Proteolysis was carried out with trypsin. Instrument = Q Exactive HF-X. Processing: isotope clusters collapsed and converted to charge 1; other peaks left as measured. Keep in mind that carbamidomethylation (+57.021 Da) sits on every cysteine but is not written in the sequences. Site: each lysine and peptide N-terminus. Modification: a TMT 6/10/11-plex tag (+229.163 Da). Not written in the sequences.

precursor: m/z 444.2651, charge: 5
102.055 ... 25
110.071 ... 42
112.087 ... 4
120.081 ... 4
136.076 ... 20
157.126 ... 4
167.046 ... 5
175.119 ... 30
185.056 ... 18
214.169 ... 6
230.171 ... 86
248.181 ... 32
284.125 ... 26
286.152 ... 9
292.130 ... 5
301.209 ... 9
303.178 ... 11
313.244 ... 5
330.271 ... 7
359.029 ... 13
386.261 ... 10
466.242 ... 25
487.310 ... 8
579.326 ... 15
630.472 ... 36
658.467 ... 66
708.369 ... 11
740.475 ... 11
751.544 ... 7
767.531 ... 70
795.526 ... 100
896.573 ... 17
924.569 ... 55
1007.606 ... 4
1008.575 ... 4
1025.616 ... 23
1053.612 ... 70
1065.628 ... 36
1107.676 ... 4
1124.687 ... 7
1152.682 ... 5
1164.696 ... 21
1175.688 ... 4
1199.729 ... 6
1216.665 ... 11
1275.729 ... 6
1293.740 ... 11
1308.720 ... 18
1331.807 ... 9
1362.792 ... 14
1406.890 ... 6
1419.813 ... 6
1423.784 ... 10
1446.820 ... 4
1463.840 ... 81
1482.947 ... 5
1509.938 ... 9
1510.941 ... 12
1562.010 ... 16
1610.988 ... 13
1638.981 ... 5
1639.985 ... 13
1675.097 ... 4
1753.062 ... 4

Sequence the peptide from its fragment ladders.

The precursor's neutral mass is 2216.289 Da, given m/z 444.2651 and charge 5+.

y series, read from the C-terminus, beginning at water plus a proton (19.018):
y1 175.119: +156.101 = R
y2 303.178: +128.059 = Q
y3 466.242: +163.064 = Y
y4 579.326: +113.084 = L/I
y5 708.369: +129.043 = E
y6 1065.628: +357.259 = K(+229.16)
y7 1164.696: +99.068 = V
y8 1293.740: +129.044 = E
Taking the last y ion from MH+ leaves 923.56 = a stretch of undetermined residues

b ladder as read from the N-terminus, with a proton (1.007) as the base:
b1 301.209: +300.202 = A with the terminal +229.16
b2 658.467: +357.258 = K(+229.16)
b3 795.526: +137.059 = H
b4 924.569: +129.043 = E
b5 1053.612: +129.043 = E
b6 1152.682: +99.070 = V
b7 1509.938: +357.256 = K(+229.16)
b8 1638.981: +129.043 = E

AKHEEVKELYQR, calculated mass 2216.289 Da, is the peptide that was matched. The masses do not tell L from I, so that choice is not read from the ladders.

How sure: very strong, 99%
Peaks accounted for: [(175.119, "y1"), (303.178, "y2"), (466.242, "y3"), (579.326, "y4"), (708.369, "y5"), (1065.628, "y6"), (1164.696, "y7"), (1293.740, "y8"), (301.209, "b1"), (658.467, "b2"), (795.526, "b3"), (924.569, "b4"), (1053.612, "b5"), (1152.682, "b6"), (1509.938, "b7"), (1638.981, "b8"), (286.152, "y2-NH3"), (1275.729, "y8-H2O"), (630.472, "a2"), (767.531, "a3"), (896.573, "a4"), (1025.616, "a5"), (1124.687, "a6"), (1610.988, "a8"), (292.130, "int. YQ"), (487.310, "int. KE"), (102.055, "imm(E)"), (110.071, "imm(H)"), (112.087, "imm(R-NH3)"), (136.076, "imm(Y)"), (230.171, "intact tag"), (1510.941, "b7 M+1")]